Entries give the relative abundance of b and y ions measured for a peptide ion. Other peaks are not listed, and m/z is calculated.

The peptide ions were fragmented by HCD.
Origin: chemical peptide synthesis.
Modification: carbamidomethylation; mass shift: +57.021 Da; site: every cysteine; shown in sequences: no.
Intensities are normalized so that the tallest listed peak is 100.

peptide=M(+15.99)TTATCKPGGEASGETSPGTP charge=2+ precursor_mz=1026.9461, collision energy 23
```
116.071   0.8 y1
217.118   1.6 y2
249.090   2.5 b2
274.140   0.5 y3
350.138   0.7 b3
371.193   38.7 y4
421.175   1.9 b4
458.225   7.0 y5
522.223   1.9 b5
559.272   1.6 y6
682.253   2.1 b6
745.336   1.6 y8
747.814   2.2 b15 2+
798.337   3.2 b16 2+
810.348   6.8 b7
832.368   1.4 y9
841.853   10.8 b17 2+
890.380   1.4 b18 2+
902.905   2.2 y19 2+
903.405   0.9 y10
907.401   0.4 b8
918.891   9.4 b19 2+
964.423   1.0 b9
969.414   100.0 b20 2+
1021.444   0.8 b10
1089.469   0.4 y12
1150.487   2.2 b11
1221.524   3.8 b12
1243.544   7.0 y14
1308.556   3.0 b13
1365.577   0.7 b14
1371.639   2.2 y15
1494.620   6.1 b15
1531.669   2.7 y16
1595.668   9.1 b16
1632.717   3.1 y17
1682.700   44.5 b17
1703.754   1.3 y18
1804.802   0.8 y19
1836.774   0.5 b19
1937.822   0.4 b20
```

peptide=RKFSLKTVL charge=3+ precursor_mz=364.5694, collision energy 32
```
132.102   100.0 y1
143.105   3.5 b2 2+
216.640   16.8 b3 2+
231.170   4.0 y2
260.156   3.7 b4 2+
285.203   46.6 b2
380.745   45.2 b6 2+
431.269   63.9 b7 2+
432.272   15.4 b3
460.313   16.8 y4
480.803   8.9 b8 2+
519.304   20.8 b4
632.388   58.4 b5
660.429   2.8 y6
760.483   43.3 b6
861.531   3.6 b7
```

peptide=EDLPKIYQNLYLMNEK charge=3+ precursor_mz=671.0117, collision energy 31
```
147.113   64.6 y1
245.077   50.7 b2
261.123   9.8 y4 2+
276.155   14.4 y2
390.198   43.8 y3
399.197   5.4 y6 2+
455.214   4.8 b4
521.239   68.8 y4
583.309   12.5 b5
634.323   98.5 y5
696.393   5.3 b6
797.386   100.0 y6
827.437   29.7 y13 2+
859.456   11.6 b7
910.470   13.6 y7
987.515   10.5 b8
1024.513   13.9 y8
1101.557   11.6 b9
1214.642   5.6 b10
1315.635   5.3 y10
```

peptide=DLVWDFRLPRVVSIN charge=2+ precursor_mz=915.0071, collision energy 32
```
133.061   4.2 y1
229.118   26.4 b2
246.145   2.9 y2
328.187   13.0 b3
333.177   1.0 y3
432.245   1.1 y4
514.266   2.7 b4
527.330   1.0 y9 2+
600.864   100.0 y10 2+
629.293   1.8 b5
649.854   11.2 b10 2+
658.378   4.2 y11 2+
699.388   2.0 b11 2+
748.922   2.6 b12 2+
751.417   4.4 y12 2+
776.361   1.3 b6
784.468   11.2 y7
792.438   15.6 b13 2+
800.952   3.4 y13 2+
848.980   39.9 b14 2+
857.494   62.2 y14 2+
897.552   9.7 y8
932.462   7.0 b7
1045.547   4.3 b8
1298.700   6.6 b10
```

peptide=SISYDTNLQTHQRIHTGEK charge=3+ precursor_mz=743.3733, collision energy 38
```
147.113   62.5 y1
201.123   100.0 b2
333.177   42.8 y3
434.225   57.5 y4
571.283   34.5 y5
831.937   31.6 y14 2+
889.451   41.8 y15 2+
970.982   38.2 y16 2+
1014.498   32.6 y17 2+
1105.586   38.3 y9
1206.634   40.4 y10
```

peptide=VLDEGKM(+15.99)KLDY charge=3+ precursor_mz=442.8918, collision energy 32
```
182.081   100.0 y1
213.160   25.1 b2
297.108   94.0 y2
328.187   7.2 b3
407.212   5.6 y6 2+
435.723   64.7 y7 2+
459.242   44.4 b8 2+
500.244   35.5 y8 2+
538.287   31.7 y4
557.758   99.5 y9 2+
573.297   10.1 b10 2+
614.300   68.1 y10 2+
685.323   29.4 y5
813.417   5.1 y6
870.439   53.0 y7
917.476   8.4 b8
999.482   11.8 y8
1114.509   13.1 y9
```